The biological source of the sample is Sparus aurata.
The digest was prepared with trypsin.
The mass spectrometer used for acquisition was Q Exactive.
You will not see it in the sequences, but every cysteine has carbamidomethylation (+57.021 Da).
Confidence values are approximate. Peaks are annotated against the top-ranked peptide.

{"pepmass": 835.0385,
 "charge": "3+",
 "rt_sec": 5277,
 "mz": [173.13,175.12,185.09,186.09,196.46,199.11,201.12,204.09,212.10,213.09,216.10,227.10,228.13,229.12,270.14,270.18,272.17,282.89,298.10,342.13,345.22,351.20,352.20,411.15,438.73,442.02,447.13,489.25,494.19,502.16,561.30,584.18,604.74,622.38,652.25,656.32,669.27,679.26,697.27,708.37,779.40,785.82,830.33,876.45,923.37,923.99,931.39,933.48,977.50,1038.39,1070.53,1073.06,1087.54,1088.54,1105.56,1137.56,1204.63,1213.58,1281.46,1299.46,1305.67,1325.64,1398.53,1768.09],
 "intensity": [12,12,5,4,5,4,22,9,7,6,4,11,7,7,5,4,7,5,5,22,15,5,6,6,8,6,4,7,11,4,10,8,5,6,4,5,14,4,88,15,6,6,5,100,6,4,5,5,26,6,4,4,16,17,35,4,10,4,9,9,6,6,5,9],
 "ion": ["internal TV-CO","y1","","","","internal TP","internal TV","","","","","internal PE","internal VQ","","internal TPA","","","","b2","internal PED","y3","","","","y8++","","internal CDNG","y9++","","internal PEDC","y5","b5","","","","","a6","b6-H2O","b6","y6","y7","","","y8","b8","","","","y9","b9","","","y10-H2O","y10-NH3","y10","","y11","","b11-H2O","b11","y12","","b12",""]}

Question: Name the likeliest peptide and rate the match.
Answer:
- HCDNGLPEDCTVQTPAFTDAVR (confidence 99%)

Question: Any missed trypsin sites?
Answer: There are none.

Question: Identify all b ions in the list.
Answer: b2, b5, b6, b8, b9, b11 and b12.